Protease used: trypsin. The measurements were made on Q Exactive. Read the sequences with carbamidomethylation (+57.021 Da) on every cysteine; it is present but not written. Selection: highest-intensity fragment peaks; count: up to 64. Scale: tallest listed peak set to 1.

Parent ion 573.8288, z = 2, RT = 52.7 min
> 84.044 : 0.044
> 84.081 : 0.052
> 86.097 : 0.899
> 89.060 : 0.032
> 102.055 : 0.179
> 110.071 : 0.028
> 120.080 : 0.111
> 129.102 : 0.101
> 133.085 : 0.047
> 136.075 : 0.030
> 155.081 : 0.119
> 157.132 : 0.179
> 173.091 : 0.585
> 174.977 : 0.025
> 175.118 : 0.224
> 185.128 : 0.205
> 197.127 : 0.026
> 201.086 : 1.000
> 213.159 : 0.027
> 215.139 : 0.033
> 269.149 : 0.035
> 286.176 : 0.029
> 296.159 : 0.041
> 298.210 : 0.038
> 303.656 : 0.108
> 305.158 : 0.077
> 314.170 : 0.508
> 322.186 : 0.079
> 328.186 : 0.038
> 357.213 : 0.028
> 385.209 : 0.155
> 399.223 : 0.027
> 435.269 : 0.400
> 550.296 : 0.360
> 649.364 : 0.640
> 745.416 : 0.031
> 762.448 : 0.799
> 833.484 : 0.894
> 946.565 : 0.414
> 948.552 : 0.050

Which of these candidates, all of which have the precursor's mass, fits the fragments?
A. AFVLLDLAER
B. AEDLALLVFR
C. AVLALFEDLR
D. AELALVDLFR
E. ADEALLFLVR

D = AELALVDLFR.

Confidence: firm, 99%
Identified fragments:
175.118: y(1)+
322.186: y(2)+
435.269: y(3)+
550.296: y(4)+
649.364: y(5)+
762.448: y(6)+
833.484: y(7)+
946.565: y(8)+
201.086: b(2)+
314.170: b(3)+
385.209: b(4)+
305.158: y(2)-NH3+
745.416: y(6)-NH3+
296.159: b(3)-H2O+
173.091: a(2)+
286.176: a(3)+
357.213: a(4)+
157.132: LA-CO internal
185.128: LA internal
213.159: LV internal
298.210: LAL internal
328.186: LVD internal
399.223: ALVD internal
84.044: E-H2O immonium
86.097: L/I immonium
102.055: E immonium
120.080: F immonium